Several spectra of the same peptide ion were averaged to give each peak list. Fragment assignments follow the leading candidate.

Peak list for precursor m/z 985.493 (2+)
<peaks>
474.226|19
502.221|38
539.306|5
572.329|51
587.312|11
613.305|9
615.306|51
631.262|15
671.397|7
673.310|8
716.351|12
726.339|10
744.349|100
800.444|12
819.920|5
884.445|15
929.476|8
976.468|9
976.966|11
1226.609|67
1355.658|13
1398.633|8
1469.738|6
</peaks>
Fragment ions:
  572.329 y6
  671.397 y7 +V
  800.444 y8 +E
  929.476 y9 +E
  1226.609 y12 +PAE
  1355.658 y13 +E
  819.920 y16++ +GLL
  884.445 y17++ +E
  502.221 b5
  615.306 b6 +L
  744.349 b7 +E
  1398.633 b13
  726.339 b7-H2O
  474.226 a5
  587.312 a6
  716.351 a7
  976.468 parent-H2O++
  976.966 parent-NH3++
Candidate: AMEGLLEPAEEEVPIGSAK
Confidence: 99%
Calculated monoisotopic mass: 1968.9714 Da
Bonds covered: 9 of 18
Order taken from the database: A1-M2, G4-L5, P8-E10, P14-K19

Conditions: Species: Zea mays. MS/MS fragmentation: CID.